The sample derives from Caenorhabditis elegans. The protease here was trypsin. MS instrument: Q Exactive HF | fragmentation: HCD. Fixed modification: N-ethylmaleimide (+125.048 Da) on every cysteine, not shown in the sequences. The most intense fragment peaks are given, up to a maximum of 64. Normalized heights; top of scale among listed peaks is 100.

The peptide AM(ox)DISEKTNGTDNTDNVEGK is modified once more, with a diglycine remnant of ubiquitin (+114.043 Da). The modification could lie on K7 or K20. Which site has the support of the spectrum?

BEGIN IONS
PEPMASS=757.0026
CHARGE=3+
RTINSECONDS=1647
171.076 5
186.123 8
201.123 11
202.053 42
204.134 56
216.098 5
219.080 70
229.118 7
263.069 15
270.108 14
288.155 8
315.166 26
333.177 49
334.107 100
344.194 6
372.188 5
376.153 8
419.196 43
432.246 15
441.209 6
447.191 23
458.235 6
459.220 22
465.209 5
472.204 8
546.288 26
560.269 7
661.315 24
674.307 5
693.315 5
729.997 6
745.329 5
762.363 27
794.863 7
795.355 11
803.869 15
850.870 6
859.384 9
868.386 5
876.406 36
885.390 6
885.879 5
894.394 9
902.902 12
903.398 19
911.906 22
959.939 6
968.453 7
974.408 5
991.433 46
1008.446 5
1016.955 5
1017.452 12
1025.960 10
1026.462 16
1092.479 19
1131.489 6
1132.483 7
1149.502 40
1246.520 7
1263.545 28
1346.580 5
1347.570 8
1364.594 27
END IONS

Ion(s) y(2) at 204.134, y(3) at 333.177 and y(9) at 991.433: match for K7, no match for K20. The location is K7: AM(ox)DISEK(gg)TNGTDNTDNVEGK.

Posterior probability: 0.99
Labelled peaks: 186.123 (y(2)-H2O); 201.123 (int IS); 204.134 (y(2)); 216.098 (int TN); 219.080 (b(2)); 229.118 (int DI); 263.069 (int M(ox)D); 270.108 (b(3)-CH4SO); 315.166 (y(3)-H2O); 333.177 (y(3)); 334.107 (b(3)); 344.194 (int K(gg)T); 372.188 (int EK(gg)); 376.153 (int M(ox)DI); 419.196 (a(4)); 432.246 (y(4)); 441.209 (int SEK(gg)-H2O); 447.191 (b(4)); 458.235 (int K(gg)TN); 459.220 (int SEK(gg)); 546.288 (y(5)); 560.269 (int SEK(gg)T); 661.315 (y(6)); 745.329 (y(7)-NH3); 762.363 (y(7)); 794.863 (y(14)-H2O(2+)); 795.355 (y(14)-NH3(2+)); 803.869 (y(14)(2+)); 859.384 (y(8)-NH3); 868.386 (y(15)(2+)); 876.406 (y(8)); 902.902 (y(16)-H2O(2+)); 903.398 (y(16)-NH3(2+)); 911.906 (y(16)(2+)); 959.939 (y(17)-NH3(2+)); 968.453 (y(17)(2+)); 974.408 (y(9)-NH3); 991.433 (y(9)); 1016.955 (y(18)-H2O(2+)); 1017.452 (y(18)-NH3(2+)); 1025.960 (y(18)(2+)); 1026.462 (y(18)(2+) isotope); 1092.479 (y(10)); 1131.489 (y(11)-H2O); 1132.483 (y(11)-NH3); 1149.502 (y(11)); 1246.520 (y(12)-NH3); 1263.545 (y(12)); 1346.580 (y(13)-H2O); 1347.570 (y(13)-NH3); 1364.594 (y(13))